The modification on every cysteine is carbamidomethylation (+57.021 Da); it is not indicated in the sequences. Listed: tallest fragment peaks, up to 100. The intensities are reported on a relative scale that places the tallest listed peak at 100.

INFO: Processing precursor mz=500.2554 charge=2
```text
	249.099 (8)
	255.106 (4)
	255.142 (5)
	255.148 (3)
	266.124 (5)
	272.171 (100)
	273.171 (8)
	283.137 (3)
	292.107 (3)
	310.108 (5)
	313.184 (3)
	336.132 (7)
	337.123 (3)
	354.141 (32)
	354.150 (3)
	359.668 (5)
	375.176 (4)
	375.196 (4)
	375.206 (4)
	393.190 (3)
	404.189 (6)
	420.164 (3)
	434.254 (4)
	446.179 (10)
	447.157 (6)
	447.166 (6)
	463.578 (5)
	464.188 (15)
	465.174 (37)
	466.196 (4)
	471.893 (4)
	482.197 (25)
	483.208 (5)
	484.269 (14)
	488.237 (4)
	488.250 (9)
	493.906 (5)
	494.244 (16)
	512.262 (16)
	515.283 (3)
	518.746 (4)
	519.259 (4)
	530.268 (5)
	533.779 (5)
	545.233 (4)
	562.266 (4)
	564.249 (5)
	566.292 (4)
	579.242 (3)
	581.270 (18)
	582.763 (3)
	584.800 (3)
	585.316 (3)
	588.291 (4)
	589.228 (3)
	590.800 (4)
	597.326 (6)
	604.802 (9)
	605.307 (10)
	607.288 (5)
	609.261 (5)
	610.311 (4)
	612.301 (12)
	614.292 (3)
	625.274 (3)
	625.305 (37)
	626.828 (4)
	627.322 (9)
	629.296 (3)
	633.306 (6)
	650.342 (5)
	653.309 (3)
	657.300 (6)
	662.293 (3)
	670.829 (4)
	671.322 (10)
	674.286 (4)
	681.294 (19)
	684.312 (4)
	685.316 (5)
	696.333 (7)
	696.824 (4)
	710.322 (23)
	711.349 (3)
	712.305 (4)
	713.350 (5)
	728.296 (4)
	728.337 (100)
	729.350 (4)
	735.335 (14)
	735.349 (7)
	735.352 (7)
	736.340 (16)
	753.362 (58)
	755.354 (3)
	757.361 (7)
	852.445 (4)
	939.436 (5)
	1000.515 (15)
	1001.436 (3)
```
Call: FVQHTDPR [confident]
Mods: none; Mass error: +2.9 ppm; Share of listed intensity explained: 51%
Labelled peaks: b6 (728.337), y2 (272.171), y6 (753.362), y5 (625.305), internal HTD (354.141), internal QHTD (482.197), b6-H2O (710.322), b4-H2O (494.244), y6-NH3 (736.340), b4 (512.262), a4 (484.269), y4 (488.250), internal HTD-H2O (336.132), y6-H2O (735.352), b7-H2O 2+ (404.189), internal QH (266.124), y5-H2O (607.288), y7 (852.445), b3 (375.206), y2-NH3 (255.148)

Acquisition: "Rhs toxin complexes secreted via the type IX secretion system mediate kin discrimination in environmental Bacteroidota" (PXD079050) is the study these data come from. The sample under study is from Chryseobacterium nematophagum. The sample was digested using trypsin. The instrument was timsTOF HT.